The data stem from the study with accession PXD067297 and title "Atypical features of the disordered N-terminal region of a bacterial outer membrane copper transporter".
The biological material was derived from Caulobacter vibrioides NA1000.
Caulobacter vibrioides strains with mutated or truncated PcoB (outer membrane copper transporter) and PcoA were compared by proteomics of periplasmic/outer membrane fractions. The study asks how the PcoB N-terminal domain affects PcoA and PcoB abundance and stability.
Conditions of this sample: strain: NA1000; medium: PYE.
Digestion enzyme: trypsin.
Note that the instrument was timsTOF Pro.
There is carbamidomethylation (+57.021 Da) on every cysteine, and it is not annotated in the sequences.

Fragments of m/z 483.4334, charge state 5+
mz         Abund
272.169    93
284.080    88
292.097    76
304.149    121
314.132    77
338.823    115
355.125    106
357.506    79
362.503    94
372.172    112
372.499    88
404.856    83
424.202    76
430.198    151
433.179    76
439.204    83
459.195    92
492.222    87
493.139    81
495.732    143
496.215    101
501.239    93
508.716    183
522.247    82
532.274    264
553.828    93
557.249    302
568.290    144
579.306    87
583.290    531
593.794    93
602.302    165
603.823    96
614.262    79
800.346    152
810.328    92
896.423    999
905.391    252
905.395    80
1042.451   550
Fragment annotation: 583.290 is y5, 896.423 is y8, 602.302 is y11++, 905.395 is b8, 1042.451 is b9, 557.249 is b10++, 593.794 is y11-NH3++, 314.132 is PTD internal
Likeliest peptide: PHAGHHMHHAPPPIPTDHAAER [good, 90%]
Monoisotopic mass: 2412.1406 Da
Share of listed intensity explained: 44%
Cleavages seen: 6 of 21
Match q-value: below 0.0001
Protein: Copper resistance protein B (CCNA_01016, A0A0H3C699)
Protein positions: 66-87
Protein's organism: Caulobacter vibrioides
Measured neutral mass: 2412.131 Da
Peptide ends: one end was not made by the enzyme